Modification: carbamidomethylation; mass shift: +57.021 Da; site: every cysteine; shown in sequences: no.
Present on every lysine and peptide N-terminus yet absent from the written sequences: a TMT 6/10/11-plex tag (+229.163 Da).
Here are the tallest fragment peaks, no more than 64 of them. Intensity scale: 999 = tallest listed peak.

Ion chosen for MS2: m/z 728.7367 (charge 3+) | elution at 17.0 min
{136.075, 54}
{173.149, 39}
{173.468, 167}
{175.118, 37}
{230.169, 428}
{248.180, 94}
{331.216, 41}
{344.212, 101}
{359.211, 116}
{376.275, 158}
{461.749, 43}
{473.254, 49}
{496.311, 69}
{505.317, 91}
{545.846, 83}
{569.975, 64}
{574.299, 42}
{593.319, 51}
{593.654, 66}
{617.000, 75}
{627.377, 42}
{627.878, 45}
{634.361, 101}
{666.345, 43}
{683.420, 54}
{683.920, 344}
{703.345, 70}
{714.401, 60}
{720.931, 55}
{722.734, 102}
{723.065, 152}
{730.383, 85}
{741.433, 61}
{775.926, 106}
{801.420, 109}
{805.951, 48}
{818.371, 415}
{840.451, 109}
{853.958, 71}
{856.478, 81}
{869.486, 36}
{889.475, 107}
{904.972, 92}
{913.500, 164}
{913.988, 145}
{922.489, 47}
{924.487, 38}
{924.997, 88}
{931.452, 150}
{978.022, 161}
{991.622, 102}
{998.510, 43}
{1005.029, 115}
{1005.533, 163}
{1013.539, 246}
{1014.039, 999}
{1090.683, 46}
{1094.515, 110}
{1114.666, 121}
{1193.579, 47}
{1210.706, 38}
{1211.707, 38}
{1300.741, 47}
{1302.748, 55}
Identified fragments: 136.075 is Imm-Y, 230.169 is tag ion, 331.216 is a1, 359.211 is b1, 376.275 is y1, 473.254 is b2, 496.311 is y4²⁺, 505.317 is y2, 545.846 is y5²⁺, 574.299 is b3, 627.377 is y6²⁺, 627.878 is y6²⁺ 13C, 634.361 is y3, 683.920 is y7²⁺, 703.345 is b4, 722.734 is precursor-H2O³⁺, 723.065 is precursor-NH3³⁺, 741.433 is y8²⁺, 775.926 is b9²⁺, 805.951 is y9²⁺, 818.371 is b5, 840.451 is b10²⁺, 856.478 is y10²⁺, 904.972 is b11²⁺, 913.500 is y11²⁺, 931.452 is b6, 991.622 is y4, 1090.683 is y5, 1094.515 is b7, 1193.579 is b8
Candidate: ENTEDLYVKEEK - 0.99
Modified residues: only the fixed ones; Molecular formula: C88[13C]12H161N18[15N]3O32; Precursor error: -2.2 ppm; Backbone bonds with an ion: 11 of 11; Protein's organism: Chaetomium thermophilum

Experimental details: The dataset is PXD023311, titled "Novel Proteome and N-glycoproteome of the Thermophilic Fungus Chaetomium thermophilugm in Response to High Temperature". Taxon: Thermochaetoides thermophila. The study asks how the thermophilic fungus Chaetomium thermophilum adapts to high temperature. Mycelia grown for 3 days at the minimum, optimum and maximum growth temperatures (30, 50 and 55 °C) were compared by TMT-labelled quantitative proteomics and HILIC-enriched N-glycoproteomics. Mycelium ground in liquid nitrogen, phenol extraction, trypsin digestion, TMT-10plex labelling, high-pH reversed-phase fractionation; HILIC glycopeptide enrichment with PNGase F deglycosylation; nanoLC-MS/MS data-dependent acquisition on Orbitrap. The sample: strain: CGMCC 3.17990; material: mycelium; medium: CCM medium; time: 3 days growth; temperature: 30, 50 and 55 °C mixed in one TMT set; fraction: 4. enzyme=trypsin. Spectra from Q Exactive Plus, fragmentation method HCD.